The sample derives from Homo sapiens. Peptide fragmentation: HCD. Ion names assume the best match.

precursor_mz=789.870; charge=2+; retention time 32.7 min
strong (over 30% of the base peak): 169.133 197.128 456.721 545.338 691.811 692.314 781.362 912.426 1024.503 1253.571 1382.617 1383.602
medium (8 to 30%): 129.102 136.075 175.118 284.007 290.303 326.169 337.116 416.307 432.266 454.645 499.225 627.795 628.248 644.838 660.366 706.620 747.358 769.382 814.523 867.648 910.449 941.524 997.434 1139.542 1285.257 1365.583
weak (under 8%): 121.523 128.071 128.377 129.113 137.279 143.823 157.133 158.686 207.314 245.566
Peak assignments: 175.118 -> y1; 545.338 -> y4; 660.366 -> y5; 1024.503 -> y8; 1139.542 -> y9; 1253.571 -> y10; 1382.617 -> y11; 691.811 -> y11++; 197.128 -> b2; 326.169 -> b3; 1365.583 -> y11-NH3; 169.133 -> a2; 781.362 -> precursor-NH3++; 129.113 -> immonium R; 136.075 -> immonium Y; 692.314 -> y11++ isotope
Sequences that fit:
#1 PVENDNSYDELKR 0.99
Monoisotopic mass: 1577.7322 Da; Protein: Proteasome activator complex subunit 4 (PSME4, Q14997); Taxon: Homo sapiens; Measured neutral mass: 1577.725 Da